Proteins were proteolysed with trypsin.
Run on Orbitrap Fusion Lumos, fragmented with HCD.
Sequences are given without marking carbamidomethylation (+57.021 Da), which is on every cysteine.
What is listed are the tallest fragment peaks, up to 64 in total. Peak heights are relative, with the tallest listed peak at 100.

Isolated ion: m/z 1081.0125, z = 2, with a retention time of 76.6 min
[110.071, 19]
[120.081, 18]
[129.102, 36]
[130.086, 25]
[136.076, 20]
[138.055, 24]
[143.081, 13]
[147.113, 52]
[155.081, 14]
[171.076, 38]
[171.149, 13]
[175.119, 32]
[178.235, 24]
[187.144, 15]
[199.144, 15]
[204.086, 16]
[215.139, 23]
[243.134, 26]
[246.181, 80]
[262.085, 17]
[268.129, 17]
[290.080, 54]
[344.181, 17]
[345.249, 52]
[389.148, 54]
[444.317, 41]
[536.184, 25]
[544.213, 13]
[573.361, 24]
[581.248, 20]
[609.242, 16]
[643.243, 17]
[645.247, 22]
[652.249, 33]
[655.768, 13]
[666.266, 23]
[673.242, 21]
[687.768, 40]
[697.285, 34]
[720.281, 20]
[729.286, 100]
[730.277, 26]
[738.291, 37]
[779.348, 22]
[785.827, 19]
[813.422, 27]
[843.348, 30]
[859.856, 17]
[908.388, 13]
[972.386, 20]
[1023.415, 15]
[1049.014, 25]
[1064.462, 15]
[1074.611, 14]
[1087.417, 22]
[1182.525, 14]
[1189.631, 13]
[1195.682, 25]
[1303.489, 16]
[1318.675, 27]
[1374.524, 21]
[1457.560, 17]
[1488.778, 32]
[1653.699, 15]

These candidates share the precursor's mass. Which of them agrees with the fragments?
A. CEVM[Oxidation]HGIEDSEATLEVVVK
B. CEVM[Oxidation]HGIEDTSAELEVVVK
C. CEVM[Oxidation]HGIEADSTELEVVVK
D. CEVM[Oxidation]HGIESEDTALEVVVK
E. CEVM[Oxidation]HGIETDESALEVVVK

(A)

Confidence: 0.99
Identified fragments: 110.071 immonium H, 129.102 y1-H2O, 130.086 y1-NH3, 147.113 y1, 171.149 internal VV-CO, 187.144 internal TL-CO, 199.144 internal VV, 215.139 internal TL, 243.134 internal IE, 246.181 y2, 262.085 a2, 290.080 b2, 344.181 internal TLE, 345.249 y3, 389.148 b3, 444.317 y4, 536.184 b4, 544.213 b9++, 573.361 y5, 609.242 b5-CH4SO, 643.243 b11-H2O++, 645.247 a5, 652.249 b11++, 666.266 b6-CH4SO, 673.242 b5, 687.768 b12++, 729.286 b13-H2O++, 738.291 b13++, 779.348 b7-CH4SO, 785.827 b14-H2O++, 813.422 y15++, 843.348 b7, 908.388 b8-CH4SO, 972.386 b8, 1023.415 b9-CH4SO, 1049.014 precursor-CH4SO++, 1074.611 y10, 1087.417 b9, 1189.631 y11, 1303.489 b11, 1318.675 y12, 1374.524 b12, 1457.560 b13-H2O, 1488.778 y14, 1653.699 b15-CH4SO